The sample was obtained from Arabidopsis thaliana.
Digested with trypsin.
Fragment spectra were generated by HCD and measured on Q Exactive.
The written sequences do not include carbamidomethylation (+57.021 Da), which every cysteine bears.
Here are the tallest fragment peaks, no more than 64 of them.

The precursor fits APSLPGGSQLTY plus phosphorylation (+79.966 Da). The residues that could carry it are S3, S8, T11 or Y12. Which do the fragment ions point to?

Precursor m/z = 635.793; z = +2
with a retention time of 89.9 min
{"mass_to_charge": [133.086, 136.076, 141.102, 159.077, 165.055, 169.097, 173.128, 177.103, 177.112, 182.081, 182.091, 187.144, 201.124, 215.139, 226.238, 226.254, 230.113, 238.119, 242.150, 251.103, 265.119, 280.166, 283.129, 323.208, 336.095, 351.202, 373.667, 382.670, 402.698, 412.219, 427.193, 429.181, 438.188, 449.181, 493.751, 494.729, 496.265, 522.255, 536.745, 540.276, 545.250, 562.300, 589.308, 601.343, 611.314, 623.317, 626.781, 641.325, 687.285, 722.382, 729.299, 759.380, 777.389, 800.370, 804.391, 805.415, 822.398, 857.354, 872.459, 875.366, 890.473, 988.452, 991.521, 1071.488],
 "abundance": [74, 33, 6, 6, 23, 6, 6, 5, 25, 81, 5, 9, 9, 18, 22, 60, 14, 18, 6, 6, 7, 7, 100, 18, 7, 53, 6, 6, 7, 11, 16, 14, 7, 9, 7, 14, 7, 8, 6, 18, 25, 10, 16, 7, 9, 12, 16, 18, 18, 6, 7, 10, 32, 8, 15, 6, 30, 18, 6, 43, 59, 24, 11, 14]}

So it is S3: APS[+79.9663]LPGGSQLTY. Agreement with b3 at 336.095, b4 at 449.181 and y8 at 822.398 is found for S3 but not for S8. Putting the modification on S3 matches y2 at 283.129, y8 at 822.398 and b9 at 875.366; putting it on T11 does not. Ion evidence (y1 at 182.081, y2 at 283.129 and b9 at 875.366) fits S3, not Y12.

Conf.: firm
Peak identities:
136.08: Imm-Y
141.10: a2
169.10: b2
182.08: y1
187.14: int LT-CO
215.14: int LT
238.12: b3-H3PO4
242.15: int QL
265.12: y2-H2O
283.13: y2
336.10: b3
351.20: b4-H3PO4
427.19: int PGGSQ
449.18: b4
540.28: int PGGSQL
562.30: b7-H3PO4
626.78: precursor-H2O²⁺
729.30: b8-H2O
777.39: b9-H3PO4
804.39: y8-H2O
822.40: y8
857.35: b9-H2O
875.37: b9
890.47: b10-H3PO4
988.45: b10
991.52: b11-H3PO4
1071.49: b11-H2O